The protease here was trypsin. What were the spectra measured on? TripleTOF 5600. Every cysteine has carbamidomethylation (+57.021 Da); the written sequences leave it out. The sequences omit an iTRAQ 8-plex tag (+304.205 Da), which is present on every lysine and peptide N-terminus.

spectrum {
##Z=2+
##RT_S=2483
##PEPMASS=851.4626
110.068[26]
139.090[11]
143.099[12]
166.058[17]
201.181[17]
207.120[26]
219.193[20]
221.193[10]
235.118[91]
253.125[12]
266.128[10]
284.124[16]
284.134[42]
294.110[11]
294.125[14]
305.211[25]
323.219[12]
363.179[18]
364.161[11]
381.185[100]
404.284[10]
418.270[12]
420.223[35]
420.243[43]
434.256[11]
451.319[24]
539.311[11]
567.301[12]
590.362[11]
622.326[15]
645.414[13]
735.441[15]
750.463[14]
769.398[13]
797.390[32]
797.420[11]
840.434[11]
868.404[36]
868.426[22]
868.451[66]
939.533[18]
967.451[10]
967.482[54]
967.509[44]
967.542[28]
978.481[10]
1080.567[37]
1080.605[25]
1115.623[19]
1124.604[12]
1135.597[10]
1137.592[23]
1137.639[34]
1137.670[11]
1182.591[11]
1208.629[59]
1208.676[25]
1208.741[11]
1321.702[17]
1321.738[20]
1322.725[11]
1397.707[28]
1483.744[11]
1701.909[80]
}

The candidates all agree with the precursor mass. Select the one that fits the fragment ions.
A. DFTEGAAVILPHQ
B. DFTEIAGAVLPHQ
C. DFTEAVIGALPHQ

C - DFTEAVIGALPHQ.

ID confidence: 0.99
Peaks accounted for:
| m/z | ion |
|---|---|
| 110.07 | imm. H |
| 284.13 | y2 |
| 305.21 | whole tag |
| 364.16 | y3-NH3 |
| 381.19 | y3 |
| 420.24 | b1 |
| 539.31 | a2 |
| 567.30 | b2 |
| 622.33 | y6 |
| 769.40 | b12-H2O++ |
| 797.39 | b4 |
| 840.43 | a5 |
| 868.43 | b5 |
| 967.51 | b6 |
| 1080.61 | b7 |
| 1135.60 | y11 |
| 1137.59 | b8 |
| 1208.63 | b9 |
| 1321.74 | b10 |
| 1701.91 | precursor |